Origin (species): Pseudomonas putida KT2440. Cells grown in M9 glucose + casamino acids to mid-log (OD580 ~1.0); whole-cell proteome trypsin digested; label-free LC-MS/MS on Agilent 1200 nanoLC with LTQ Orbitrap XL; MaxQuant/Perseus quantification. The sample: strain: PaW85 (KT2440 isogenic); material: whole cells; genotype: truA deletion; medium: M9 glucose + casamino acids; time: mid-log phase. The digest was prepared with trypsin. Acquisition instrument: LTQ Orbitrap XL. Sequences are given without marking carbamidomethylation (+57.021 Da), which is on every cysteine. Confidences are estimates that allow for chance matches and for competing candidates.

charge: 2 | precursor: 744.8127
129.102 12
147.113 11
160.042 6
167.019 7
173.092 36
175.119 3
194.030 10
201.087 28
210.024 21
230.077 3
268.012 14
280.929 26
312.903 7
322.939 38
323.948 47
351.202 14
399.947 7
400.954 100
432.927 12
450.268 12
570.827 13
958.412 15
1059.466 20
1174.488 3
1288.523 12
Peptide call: AENDTDDYDVGFK
Confidence in the match: near certain
Close rivals: none close
Mods: none
Elemental formula: C63H89N15O27
Calculated mass: 1487.6052 Da
Share of listed intensity explained: 34%
Bonds covered: 7 of 12
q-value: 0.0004
Protein match: DUF481 domain-containing protein (PP_1357, Q88N59)
Protein positions: 137-149
Organism: Pseudomonas putida
Residues the ladder does not order: A1-E2, D6-D9, G11-F12
Peak annotations:
mz,ion
129.102,y1-H2O
147.113,y1
173.092,a2
201.087,b2
351.202,y3
450.268,y4
958.412,y8
1059.466,y9
1174.488,y10
1288.523,y11